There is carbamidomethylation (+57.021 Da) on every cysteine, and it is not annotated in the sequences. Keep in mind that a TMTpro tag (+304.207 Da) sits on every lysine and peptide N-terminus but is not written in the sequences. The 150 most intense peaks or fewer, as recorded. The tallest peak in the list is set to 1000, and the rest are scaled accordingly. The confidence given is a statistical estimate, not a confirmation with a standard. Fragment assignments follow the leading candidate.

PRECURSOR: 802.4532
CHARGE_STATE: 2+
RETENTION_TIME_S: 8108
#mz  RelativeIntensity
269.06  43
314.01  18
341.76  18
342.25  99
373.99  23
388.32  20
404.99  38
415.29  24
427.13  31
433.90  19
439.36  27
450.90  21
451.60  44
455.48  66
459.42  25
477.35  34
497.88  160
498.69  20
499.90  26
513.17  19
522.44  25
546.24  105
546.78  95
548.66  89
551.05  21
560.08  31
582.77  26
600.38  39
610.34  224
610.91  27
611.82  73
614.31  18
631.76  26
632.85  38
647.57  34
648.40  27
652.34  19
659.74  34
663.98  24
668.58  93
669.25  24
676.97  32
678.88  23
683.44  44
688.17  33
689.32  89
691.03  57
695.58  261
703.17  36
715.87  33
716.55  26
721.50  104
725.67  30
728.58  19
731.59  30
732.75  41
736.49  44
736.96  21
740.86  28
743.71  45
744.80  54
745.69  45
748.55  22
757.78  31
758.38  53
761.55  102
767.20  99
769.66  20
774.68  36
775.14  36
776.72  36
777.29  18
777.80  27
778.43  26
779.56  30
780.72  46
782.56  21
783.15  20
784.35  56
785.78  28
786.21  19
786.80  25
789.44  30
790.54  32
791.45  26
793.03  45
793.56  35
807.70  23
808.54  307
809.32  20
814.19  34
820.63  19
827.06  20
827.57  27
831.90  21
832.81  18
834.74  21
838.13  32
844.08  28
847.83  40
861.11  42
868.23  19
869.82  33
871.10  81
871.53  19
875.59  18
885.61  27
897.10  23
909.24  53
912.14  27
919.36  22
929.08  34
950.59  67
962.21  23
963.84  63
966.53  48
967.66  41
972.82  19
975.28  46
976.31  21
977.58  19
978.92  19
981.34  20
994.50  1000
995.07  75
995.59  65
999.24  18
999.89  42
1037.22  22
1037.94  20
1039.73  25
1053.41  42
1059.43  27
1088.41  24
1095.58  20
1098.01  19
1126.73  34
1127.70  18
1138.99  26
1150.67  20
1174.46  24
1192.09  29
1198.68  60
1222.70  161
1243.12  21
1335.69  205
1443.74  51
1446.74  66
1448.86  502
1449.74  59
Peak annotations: [(269.06, "y2 +IH"), (610.34, "y5 +PML"), (1198.68, "y10"), (477.35, "b2 +TA"), (548.66, "b3 +A"), (695.58, "b4 +F"), (808.54, "b5 +I"), (994.50, "b6 +W"), (1222.70, "b8 +PM"), (1335.69, "b9 +L"), (1448.86, "b10 +I"), (790.54, "b5-H2O"), (1449.74, "b10 iso1")]
Putative peptide: TAAFIWPMLIH, probability 99%
Modifications: only the fixed ones; Chemical formula: C72[13C]7H119N15[15N]2O16S; Theoretical neutral mass: 1602.8917 Da; Mass error: +0.1 ppm; Intensity explained: 37%; Protein match: ATP-dependent RNA helicase DDX42 (Ddx42, Q810A7); Protein positions: 304-314; Species: Mus musculus; Specificity: one end was not made by the enzyme; Residues whose order the peaks leave open: P7-M8

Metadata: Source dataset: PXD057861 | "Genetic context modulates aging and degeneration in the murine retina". The material is from Mus musculus. Sample conditions: material: retina; mixed conditions: nine mouse strains at 4, 12 and 18 months, both sexes, plus pooled carrier channel. The sample was digested using trypsin. Note that the data were acquired on Orbitrap Eclipse with CID fragmentation. The fragment scans are low resolution (about ±0.5 m/z).